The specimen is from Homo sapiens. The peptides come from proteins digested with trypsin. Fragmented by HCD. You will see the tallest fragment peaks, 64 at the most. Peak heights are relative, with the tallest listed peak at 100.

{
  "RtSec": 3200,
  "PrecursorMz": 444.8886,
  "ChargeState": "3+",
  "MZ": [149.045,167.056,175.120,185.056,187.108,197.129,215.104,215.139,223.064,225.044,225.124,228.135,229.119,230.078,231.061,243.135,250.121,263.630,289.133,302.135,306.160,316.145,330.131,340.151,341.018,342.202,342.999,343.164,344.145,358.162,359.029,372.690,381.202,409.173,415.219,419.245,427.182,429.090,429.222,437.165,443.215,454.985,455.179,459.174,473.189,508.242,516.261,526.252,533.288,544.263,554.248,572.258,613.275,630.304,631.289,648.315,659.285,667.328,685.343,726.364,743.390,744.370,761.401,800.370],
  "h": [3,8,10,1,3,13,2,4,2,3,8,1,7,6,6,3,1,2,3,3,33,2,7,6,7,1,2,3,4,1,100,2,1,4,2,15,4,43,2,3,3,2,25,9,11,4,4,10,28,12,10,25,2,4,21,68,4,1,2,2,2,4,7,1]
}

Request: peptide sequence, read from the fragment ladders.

The precursor has m/z 444.8886 and charge 3+, which gives a neutral mass of 1331.644 Da.

y series, reading in from the C-terminus, initial value water plus a proton (19.018):
y1 175.120: +156.102 = R
y2 306.160: +131.040 = M
y3 419.245: +113.085 = L/I
y4 533.288: +114.043 = N
y5 648.315: +115.027 = D
y6 761.401: +113.086 = L/I
Last y -> MH+ (whole peptide): 571.25 = a gap of unknown composition

Reading from the N-terminal end, the b series starts at a proton (1.007):
b2 243.135: +242.128 = possibly E + L/I, or K + N (order not shown)
b3 358.162: +115.027 = D
b4 473.189: +115.027 = D
b5 572.258: +99.069 = V
b6 685.343: +113.085 = L/I
b7 800.370: +115.027 = D

What the steps support is [gap 242.128]DDVLDNLMR; they leave the rest open. Any L could be I.

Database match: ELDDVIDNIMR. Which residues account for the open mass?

242.128 = EL (calculated 242.127)
Total: 1331.639 Da calculated, 1331.644 Da from the precursor.

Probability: 0.99
Annotation:
648.315  y5+
306.160  y2+
533.288  y4+
455.179  b4-H2O+
572.258  b5+
631.289  y5-NH3+
419.245  y3+
544.263  a5+
473.189  b4+
554.248  b5-H2O+
175.120  y1+
225.124  b2-H2O+
761.401  y6+
229.119  LD internal
330.131  DDV internal
231.061  DD internal
230.078  DN internal
340.151  b3-H2O+
215.139  a2+
516.261  y4-NH3+
744.370  y6-NH3+
344.145  LDD internal
630.304  y5-H2O+
243.135  b2+
343.164  IDN internal
289.133  y2-NH3+
443.215  LDDV internal
187.108  DV-CO internal
685.343  b6+
215.104  DV internal
316.145  y5-NH3++
743.390  y6-H2O+
372.690  y6-NH3++
228.135  NI internal
667.328  b6-H2O+
381.202  y6++
800.370  b7+
358.162  b3+